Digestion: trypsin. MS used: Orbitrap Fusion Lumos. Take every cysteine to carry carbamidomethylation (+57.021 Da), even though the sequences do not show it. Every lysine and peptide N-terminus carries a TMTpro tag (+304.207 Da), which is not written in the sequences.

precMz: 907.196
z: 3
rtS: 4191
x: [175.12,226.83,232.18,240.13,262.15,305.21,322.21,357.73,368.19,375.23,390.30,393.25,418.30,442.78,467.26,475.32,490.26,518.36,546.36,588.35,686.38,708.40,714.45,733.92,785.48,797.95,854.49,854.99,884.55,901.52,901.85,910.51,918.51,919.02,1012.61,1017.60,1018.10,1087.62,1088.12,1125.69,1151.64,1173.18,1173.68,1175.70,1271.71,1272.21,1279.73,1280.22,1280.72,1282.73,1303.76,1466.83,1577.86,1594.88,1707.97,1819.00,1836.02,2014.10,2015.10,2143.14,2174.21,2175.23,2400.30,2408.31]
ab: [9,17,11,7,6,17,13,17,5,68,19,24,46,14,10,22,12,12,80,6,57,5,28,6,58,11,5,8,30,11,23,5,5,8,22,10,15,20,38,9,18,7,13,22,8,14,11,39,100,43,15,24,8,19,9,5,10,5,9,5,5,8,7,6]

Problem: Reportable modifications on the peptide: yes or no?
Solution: Negative.

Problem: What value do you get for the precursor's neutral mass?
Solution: Subtract 1.00728 from the m/z and multiply the result by 3: 2718.566 Da.

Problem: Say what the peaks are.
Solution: y1 +R (175.12), y2 +S (262.15), y3 +L (375.23), y4 +D (490.26), y6 +PV (686.38), y8 +GK (1175.70), y8^2 (588.35), y9 +Q (1303.76), y10 +Y (1466.83), y10^2 (733.92), y11 +Q (1594.88), y11^2 (797.95), y12 +I (1707.97), y12^2 (854.49), y13 +Q (1836.02), y13^2 (918.51), y17 (2174.21), y17^2 (1087.62), y19^2 +GA (1151.64), b1 +I (418.30), b2 +G (475.32), b3 +A (546.36), b5 +PA (714.45), b6 +A (785.48), b7 +V (884.55), b8 +Q (1012.61), b9 +I (1125.69), b14^2 (1017.60), b17^2 +PVD (1173.18), y11-NH3 (1577.86), y13-NH3 (1819.00), a1 (390.30), a3 (518.36), precursor-NH3^3 (901.52), int(APA) (240.13), int(PAAVQ) (467.26), intact tag (305.21), y12^2 iso1 (854.99), precursor-NH3^3 iso1 (901.85), y13^2 iso1 (919.02), b14^2 iso1 (1018.10), y17^2 iso1 (1088.12), b17^2 iso1 (1173.68)

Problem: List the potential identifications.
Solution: IGAPAAVQIQYQGKPVDLSR (0.99)

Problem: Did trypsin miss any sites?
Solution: None were missed.

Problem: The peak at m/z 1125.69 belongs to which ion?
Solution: m/z 1125.69 = b9; the first 9 residues (IGAPAAVQI), charge 1+.